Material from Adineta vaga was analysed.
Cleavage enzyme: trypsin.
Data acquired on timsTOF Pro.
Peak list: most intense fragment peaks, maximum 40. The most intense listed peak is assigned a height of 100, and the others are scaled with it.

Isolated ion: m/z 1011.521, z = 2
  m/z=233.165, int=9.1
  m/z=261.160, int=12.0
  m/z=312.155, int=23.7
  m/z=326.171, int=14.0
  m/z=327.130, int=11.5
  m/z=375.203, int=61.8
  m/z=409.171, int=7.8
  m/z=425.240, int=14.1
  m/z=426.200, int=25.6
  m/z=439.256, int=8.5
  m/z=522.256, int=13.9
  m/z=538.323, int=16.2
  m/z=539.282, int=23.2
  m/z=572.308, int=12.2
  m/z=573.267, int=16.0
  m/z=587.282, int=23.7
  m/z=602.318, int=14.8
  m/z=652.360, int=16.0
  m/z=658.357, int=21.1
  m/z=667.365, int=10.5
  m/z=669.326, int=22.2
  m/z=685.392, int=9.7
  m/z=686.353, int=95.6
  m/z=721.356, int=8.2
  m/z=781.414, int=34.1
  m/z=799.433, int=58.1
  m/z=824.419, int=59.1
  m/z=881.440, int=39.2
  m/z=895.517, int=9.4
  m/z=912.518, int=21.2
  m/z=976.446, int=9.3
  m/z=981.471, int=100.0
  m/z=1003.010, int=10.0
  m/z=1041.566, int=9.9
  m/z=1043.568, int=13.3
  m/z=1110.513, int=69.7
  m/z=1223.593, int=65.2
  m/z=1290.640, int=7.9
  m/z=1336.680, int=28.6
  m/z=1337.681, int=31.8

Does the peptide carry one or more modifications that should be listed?
Modifications to report: none.

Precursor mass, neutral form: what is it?
The expression (m/z − 1.00728) × 2 evaluates to 2021.027 Da.

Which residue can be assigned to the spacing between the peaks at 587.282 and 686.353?
A residue mass of 99.068, that of valine (V), matches the observed gap of 99.071.

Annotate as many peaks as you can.
721.36 -> y6 | 981.47 -> y8 | 1110.51 -> y9 | 1223.59 -> y10 | 1336.68 -> y11 | 824.42 -> y14²⁺ | 881.44 -> y15²⁺ | 261.16 -> b2 | 375.20 -> b3 | 587.28 -> b5 | 686.35 -> b6 | 799.43 -> b7 | 912.52 -> b8 | 1041.57 -> b9 | 669.33 -> b6-NH3 | 233.17 -> a2 | 658.36 -> a6 | 1003.01 -> p-NH3²⁺ | 312.16 -> internal PDV | 327.13 -> internal NPD | 425.24 -> internal PDVI | 426.20 -> internal NPDV | 538.32 -> internal PDVII | 667.37 -> internal PDVIIE | 1337.68 -> y11 iso1

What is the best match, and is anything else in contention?
FINPDVIIEPYNMDITK - secure, 99%

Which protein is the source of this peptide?
Ubiquitin-like modifier-activating enzyme 5 (JYZ213_LOCUS14485, A0A818KMJ1, Adineta steineri), residues 104 to 120 (not unique: other genes encoding it, 6).

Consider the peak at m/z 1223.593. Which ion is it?
m/z 1223.593 is labelled y10, which refers to the last 10 residues (IEPYNMDITK), charge 1+.

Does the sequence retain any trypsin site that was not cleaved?
Missed cleavages: none.

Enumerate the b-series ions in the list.
b2, b3, b5, b6, b7, b8 and b9.